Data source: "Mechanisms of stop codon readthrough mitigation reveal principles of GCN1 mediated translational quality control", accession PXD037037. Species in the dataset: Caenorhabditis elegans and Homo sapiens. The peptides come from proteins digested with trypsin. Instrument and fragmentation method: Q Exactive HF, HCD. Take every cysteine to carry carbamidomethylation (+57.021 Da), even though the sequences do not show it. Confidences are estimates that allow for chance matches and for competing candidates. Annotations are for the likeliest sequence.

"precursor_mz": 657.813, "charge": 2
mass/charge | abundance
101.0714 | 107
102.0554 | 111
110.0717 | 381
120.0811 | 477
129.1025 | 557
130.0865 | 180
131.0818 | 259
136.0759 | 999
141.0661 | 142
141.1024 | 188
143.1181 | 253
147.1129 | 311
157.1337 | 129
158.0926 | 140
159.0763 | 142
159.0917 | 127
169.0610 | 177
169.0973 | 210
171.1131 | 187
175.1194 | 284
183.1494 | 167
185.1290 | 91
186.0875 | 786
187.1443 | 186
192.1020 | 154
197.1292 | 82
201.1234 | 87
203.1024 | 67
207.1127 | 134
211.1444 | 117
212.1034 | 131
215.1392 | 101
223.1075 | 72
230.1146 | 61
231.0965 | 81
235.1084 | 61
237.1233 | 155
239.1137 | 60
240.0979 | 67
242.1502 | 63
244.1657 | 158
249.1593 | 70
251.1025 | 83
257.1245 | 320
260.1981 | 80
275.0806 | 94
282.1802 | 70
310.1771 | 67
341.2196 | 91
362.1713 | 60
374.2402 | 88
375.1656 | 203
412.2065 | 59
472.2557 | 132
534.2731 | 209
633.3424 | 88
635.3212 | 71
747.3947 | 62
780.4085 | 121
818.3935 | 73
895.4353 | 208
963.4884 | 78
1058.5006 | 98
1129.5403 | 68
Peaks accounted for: 120.0811 = Imm-F | 129.1025 = y1-18 | 130.0865 = y1-17 | 136.0759 = Imm-Y | 147.1129 = y1 | 158.0926 = a2 | 169.0610 = b2-17 | 186.0875 = b2 | 207.1127 = int(AY-28) | 235.1084 = int(AY) | 239.1137 = b3-18 | 240.0979 = b3-17 | 257.1245 = b3 | 260.1981 = y2 | 275.0806 = int(CN) | 362.1713 = int(DFV) | 374.2402 = y3 | 534.2731 = y4 | 633.3424 = y5 | 780.4085 = y6 | 895.4353 = y7 | 1058.5006 = y8 | 1129.5403 = y9
First choice: ANAYDFVCNIK
Probability: 99%
Mods: only the fixed ones; Intensity explained: 50%; Protein match: p-GlycoProtein related (pgp-8, G5EG03); Protein positions: 495-505; Taxon: Caenorhabditis elegans; Neutral mass: 1313.611 Da